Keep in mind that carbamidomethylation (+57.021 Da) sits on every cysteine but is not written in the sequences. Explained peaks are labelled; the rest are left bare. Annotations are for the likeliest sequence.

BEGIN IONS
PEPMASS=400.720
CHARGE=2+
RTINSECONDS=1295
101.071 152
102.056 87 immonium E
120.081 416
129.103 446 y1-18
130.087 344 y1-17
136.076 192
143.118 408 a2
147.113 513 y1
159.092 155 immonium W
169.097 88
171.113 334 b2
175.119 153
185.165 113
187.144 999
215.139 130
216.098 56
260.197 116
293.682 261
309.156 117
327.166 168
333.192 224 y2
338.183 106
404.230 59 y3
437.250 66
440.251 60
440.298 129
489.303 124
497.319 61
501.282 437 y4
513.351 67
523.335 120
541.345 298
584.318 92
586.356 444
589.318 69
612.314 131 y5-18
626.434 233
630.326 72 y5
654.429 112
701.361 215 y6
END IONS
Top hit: VAEPAWK 99%
Explained intensity: 41%
Bond coverage: 6 of 6
Source protein: Aminopeptidase (LOC116303662, A0A6P8IQB2)
Residues: 438-444
Specificity: one end was not made by the enzyme
Stretches of unproven order: none

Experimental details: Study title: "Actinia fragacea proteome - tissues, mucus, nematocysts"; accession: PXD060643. The sample originates from Actinia fragacea. Experimental condition: extract: SDT buffer protein extract, trypsin digest. Protease: trypsin. Run on Q Exactive HF, fragmented with HCD.